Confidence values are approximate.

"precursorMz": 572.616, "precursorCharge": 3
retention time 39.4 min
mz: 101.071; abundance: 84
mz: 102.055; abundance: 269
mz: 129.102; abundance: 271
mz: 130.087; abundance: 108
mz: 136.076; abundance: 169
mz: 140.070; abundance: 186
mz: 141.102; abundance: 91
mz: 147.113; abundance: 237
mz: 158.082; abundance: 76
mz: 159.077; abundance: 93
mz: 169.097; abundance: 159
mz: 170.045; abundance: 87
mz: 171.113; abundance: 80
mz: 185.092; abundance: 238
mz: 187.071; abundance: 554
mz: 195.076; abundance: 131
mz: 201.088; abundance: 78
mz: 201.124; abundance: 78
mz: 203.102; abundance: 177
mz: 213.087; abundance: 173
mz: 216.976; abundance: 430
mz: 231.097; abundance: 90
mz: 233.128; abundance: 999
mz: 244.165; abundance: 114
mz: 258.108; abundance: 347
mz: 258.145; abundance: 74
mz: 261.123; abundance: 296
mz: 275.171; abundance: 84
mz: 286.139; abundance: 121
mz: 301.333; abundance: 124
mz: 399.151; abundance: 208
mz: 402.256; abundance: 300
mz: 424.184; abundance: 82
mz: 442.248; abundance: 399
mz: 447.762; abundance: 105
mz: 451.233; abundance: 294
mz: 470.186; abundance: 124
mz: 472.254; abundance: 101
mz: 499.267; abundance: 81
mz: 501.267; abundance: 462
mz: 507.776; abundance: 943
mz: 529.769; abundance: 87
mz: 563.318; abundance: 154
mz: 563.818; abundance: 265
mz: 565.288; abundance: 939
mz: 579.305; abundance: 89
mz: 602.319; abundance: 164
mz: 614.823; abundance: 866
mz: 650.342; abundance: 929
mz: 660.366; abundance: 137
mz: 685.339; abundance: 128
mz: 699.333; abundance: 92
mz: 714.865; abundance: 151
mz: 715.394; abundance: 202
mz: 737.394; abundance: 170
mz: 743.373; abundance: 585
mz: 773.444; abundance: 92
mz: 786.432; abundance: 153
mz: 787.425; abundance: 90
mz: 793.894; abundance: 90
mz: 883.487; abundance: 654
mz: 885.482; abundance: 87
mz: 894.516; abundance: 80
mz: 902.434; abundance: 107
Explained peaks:
  507.776 y11++
  565.288 y12++
  650.342 y14++
  614.823 y13++
  743.373 y16++
  187.071 internal-GE
  258.108 internal-GEA
  402.256 y3+
  451.233 y10++
  102.055 a1+
  399.151 b4-H2O+
  203.102 a2+
  213.087 b2-H2O+
  714.865 y15++
  685.339 y7-NH3+
  470.186 b5-H2O+
  286.139 internal-AVD
  159.077 internal-TG
  231.097 b2+
  793.894 y17++
  171.113 internal-AV
  201.088 internal-EA
First choice: ETGEAVDLGAAGAGDRRA, probability 99%
Explained intensity: 49%
Protein match: Glutamate-rich protein 5 (Erich5, Q8K0S2)
Species: Mus musculus
Residues whose order the peaks leave open: G9-D15, R16-A18

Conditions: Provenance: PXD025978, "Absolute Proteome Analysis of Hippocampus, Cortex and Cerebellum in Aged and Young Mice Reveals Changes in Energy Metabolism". The sample was taken from Mus musculus. Recorded for this sample: strain: C57BL/10J; extract: SDS lysate, MED FASP LysC and trypsin digest. Protein cleavage by trypsin. Instrument: Q Exactive HF; fragmentation: HCD.